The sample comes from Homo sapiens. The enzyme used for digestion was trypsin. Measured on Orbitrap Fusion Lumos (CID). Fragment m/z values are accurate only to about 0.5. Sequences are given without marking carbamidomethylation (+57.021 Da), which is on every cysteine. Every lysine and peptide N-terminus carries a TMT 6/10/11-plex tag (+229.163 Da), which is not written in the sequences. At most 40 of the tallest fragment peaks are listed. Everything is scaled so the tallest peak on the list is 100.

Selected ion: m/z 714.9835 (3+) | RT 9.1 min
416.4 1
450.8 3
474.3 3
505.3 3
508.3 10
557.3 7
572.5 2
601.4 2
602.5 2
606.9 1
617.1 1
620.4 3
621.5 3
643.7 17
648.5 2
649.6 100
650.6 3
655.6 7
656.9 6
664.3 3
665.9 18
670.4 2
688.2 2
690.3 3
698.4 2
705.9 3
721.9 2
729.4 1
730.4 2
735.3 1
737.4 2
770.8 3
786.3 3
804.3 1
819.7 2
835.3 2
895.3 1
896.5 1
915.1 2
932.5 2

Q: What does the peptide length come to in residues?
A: Residue count: 11.

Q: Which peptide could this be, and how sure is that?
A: EDKS[Phospho]DQS[Phospho]DDEK, secure

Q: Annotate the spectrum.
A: 505.3: y2, 620.4: y3, 656.9: y8++, 474.3: b2, 786.3: y9-H3PO4++, 450.8: b4-H3PO4++, 508.3: b5-H3PO4++, 770.8: b9-H3PO4++

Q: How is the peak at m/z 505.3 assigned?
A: The peak at m/z 505.3 is the ion y2, which here means the last 2 residues (EK), charge 1+.

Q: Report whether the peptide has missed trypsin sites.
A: After K3; 1 in total.

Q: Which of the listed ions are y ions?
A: y2, y3 and y8.